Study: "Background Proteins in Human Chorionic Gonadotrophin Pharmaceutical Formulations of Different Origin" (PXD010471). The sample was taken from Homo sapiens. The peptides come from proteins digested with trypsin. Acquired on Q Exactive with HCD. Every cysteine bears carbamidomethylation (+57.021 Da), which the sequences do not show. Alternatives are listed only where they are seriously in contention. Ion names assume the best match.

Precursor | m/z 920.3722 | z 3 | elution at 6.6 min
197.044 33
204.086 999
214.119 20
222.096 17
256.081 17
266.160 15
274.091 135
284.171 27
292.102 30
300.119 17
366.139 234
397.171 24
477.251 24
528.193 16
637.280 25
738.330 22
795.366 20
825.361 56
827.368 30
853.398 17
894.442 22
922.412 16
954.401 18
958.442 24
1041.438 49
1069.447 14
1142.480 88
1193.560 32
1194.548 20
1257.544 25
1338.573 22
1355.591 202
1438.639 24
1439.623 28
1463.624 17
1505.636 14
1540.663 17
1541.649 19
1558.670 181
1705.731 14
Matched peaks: [(204.086, "oxonium HexNAc"), (366.139, "oxonium HexHexNAc"), (1355.591, "Y0"), (1558.670, "Y1"), (1142.480, "y10"), (825.361, "y7"), (1041.438, "y9"), (637.280, "y5"), (477.251, "y4"), (738.330, "y6"), (214.119, "b2"), (954.401, "y8"), (528.193, "oxonium Hex2HexNAc")]
Candidate sequences:
  NVTSESTCCVAK carrying about 1404 Da of N-glycan of unsettled composition (confidence 90%)
Observed mass: 2758.095 Da